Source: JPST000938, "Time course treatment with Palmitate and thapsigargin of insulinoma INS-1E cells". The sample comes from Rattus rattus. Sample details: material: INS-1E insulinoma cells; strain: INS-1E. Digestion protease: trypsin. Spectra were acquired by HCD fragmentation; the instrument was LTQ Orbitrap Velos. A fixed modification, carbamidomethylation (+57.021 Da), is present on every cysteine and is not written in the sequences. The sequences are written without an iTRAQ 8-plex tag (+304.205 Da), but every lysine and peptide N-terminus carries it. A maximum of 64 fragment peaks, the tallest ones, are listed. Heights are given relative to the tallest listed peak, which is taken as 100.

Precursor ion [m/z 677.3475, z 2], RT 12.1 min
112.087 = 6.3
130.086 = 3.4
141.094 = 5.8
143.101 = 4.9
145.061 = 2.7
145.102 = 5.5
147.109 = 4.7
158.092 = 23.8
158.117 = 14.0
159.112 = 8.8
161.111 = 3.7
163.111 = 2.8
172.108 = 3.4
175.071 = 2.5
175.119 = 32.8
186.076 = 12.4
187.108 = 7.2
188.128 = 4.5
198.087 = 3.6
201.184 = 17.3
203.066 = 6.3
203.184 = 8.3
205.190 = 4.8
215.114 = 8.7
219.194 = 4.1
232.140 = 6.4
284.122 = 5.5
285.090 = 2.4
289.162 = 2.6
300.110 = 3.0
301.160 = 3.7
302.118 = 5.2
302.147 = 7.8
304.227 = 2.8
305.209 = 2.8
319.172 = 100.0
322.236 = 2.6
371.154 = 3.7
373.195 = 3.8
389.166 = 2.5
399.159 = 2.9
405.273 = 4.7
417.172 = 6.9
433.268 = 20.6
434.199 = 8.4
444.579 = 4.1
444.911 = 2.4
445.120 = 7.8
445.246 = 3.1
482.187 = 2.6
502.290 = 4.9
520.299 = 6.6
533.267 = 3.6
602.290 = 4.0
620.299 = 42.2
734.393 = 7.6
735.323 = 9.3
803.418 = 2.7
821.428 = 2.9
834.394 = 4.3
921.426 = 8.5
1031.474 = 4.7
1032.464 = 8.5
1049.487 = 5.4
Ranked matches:
1) QSVDSVDSGR - 99%
Modifications: only the fixed ones | Elemental formula: C47[13C]7H92N17[15N]O22 | Intensity explained: 67% | Bonds covered: 9 of 9 | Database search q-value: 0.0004 | Protein match: Elongin-A (Eloa, Q63187) | Residues: 339-348 | Observed mass: 1352.680 Da | Stretches of unproven order: none
Annotation:
y3 319.172
y6 620.299
y1 175.119
y1-NH3 158.092
b1 433.268
y7 735.323
int SV-CO 159.112
y2-NH3 215.114
y9 921.426
y4 434.199
y3-NH3 302.147
b4 734.393
int SV 187.108
y4-NH3 417.172
b2 520.299
y2 232.140
int DS 203.066
imm(R-NH3) 112.087
b2-H2O 502.290
a1 405.273
y8 834.394
y6-H2O 602.290
y3-H2O 301.160
y5 533.267
b5 821.428
whole tag 305.209
int SG 145.061
b5-H2O 803.418
int SVDS 389.166
int DS-CO 175.071